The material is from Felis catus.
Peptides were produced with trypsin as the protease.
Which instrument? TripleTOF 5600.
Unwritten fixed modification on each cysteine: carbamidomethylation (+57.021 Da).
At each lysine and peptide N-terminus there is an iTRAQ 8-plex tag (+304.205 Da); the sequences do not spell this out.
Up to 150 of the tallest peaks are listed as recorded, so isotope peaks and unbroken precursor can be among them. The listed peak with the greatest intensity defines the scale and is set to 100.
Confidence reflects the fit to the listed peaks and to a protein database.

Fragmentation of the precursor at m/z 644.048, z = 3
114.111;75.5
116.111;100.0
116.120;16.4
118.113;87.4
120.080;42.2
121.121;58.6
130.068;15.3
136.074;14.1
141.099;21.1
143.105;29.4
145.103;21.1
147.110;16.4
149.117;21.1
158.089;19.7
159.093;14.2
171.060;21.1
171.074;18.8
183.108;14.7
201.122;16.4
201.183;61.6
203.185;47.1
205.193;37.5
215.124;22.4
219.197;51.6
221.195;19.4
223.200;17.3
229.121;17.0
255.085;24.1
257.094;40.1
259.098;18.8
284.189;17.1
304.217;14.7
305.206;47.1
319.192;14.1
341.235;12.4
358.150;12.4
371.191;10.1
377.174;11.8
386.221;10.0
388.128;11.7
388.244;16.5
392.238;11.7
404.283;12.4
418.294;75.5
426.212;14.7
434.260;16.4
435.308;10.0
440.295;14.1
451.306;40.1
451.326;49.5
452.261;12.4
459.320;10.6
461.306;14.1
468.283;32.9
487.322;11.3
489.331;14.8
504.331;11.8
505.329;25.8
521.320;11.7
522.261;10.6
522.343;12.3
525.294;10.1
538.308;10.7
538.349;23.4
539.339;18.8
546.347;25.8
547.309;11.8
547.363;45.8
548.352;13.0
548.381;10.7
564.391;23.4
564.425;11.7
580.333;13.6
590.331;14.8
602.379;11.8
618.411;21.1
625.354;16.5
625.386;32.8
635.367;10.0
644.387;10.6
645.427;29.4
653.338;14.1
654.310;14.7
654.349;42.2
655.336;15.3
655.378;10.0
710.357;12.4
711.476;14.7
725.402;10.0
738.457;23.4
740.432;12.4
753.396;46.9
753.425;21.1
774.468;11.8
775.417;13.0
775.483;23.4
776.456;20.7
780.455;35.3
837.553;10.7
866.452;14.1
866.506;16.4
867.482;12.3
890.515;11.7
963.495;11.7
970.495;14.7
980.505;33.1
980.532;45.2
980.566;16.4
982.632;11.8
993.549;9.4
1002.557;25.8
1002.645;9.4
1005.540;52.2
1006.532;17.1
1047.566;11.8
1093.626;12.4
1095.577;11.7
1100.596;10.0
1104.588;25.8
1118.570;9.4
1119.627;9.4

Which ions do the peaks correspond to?
451.326	y1 +K
538.349	y2 +S
625.386	y3 +S
738.457	y4 +L
837.553	y5 +V
468.283	b1 +Y
525.294	b2 +G
654.349	b3 +E
753.396	b4 +V
866.506	b5 +L
980.532	b6 +N
1093.626	b7 +L
521.320	y2-NH3
963.495	b6-NH3
136.074	Y immonium
114.111	tag reporter
116.111	tag reporter
116.120	tag reporter
118.113	tag reporter
121.121	tag reporter

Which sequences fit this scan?
YGEVLNLVLSSK
Probability: 0.99

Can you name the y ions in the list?
y1, y2, y3, y4 and y5.

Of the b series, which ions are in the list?
b1, b2, b3, b4, b5, b6 and b7.